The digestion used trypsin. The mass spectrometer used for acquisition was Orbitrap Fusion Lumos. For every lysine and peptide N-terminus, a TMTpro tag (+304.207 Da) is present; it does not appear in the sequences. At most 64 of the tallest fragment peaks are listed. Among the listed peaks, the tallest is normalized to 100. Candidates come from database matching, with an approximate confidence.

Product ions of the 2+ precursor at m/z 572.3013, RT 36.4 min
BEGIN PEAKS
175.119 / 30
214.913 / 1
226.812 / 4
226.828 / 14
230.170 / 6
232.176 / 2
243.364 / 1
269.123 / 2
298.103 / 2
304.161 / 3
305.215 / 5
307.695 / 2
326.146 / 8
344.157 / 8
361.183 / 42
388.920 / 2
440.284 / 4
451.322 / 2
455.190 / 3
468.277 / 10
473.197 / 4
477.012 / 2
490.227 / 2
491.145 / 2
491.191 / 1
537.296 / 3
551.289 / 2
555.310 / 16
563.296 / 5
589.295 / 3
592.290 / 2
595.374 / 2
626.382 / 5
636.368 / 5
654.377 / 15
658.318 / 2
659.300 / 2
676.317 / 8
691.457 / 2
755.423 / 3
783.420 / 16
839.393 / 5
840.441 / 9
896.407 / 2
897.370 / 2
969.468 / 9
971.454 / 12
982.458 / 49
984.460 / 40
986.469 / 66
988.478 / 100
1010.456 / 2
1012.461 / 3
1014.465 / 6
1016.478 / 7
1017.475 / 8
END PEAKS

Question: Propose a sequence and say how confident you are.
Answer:
* YSVEGER, probability 99%

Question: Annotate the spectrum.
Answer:
| m/z | ion |
|---|---|
| 361.183 | y3 |
| 175.119 | y1 |
| 555.310 | b2 |
| 783.420 | b4 |
| 654.377 | b3 |
| 468.277 | b1 |
| 840.441 | b5 |
| 344.157 | y3-NH3 |
| 305.215 | cleaved tag |
| 563.296 | precursor-H2O^2 |
| 626.382 | a3 |
| 636.368 | b3-H2O |
| 473.197 | y4-NH3 |
| 440.284 | a1 |
| 537.296 | b2-H2O |
| 304.161 | y2 |
| 589.295 | y5 |
| 755.423 | a4 |
| 490.227 | y4 |
| 659.300 | y6-NH3 |
| 658.318 | y6-H2O |